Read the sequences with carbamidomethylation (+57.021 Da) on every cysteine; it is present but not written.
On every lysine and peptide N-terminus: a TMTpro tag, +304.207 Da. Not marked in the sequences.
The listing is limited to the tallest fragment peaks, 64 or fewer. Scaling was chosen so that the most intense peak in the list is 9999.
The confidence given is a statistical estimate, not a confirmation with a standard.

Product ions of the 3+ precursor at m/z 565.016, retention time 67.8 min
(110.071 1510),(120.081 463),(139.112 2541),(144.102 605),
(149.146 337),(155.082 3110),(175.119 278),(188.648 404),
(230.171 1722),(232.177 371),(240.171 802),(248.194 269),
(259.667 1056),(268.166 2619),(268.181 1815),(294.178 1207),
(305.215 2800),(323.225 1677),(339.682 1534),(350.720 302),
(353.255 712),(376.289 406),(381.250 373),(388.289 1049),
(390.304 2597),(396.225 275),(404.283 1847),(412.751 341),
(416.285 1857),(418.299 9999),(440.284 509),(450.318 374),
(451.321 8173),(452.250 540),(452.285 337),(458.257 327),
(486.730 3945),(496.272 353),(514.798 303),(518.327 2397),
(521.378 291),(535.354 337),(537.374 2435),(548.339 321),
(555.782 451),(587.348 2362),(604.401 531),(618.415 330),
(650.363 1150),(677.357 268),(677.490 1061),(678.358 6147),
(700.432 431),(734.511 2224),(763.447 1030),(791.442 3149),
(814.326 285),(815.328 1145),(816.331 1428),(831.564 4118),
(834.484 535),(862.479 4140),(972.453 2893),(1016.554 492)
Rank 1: VNCLAPGLIK [99%]
Modified residues: only the fixed ones; Formula: C64[13C]14H135N15[15N]4O19S; Explained intensity: 45%; Backbone bonds with an ion: 8 of 9; Organism: Mus musculus; Neutral mass: 1692.026 Da; Order taken from the database: none
Assigned peaks: y1+ at 451.32; b3+ at 678.36; b5+ at 862.48; y5+ at 831.56; b4+ at 791.44; intact tag at 305.22; int PGL at 268.17; b2+ at 518.33; y4+ at 734.51; y5++ at 416.29; b1+ at 404.28; a3+ at 650.36; y3+ at 677.49; a4+ at 763.45; a5+ at 834.48; b7+ at 1016.55; a1+ at 376.29; int PGLI at 381.25

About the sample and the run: Derived from Mus musculus. Recorded for this sample: material: heart. Digested with trypsin. The mass spectrometer used was Orbitrap Fusion Lumos, with HCD as the fragmentation method.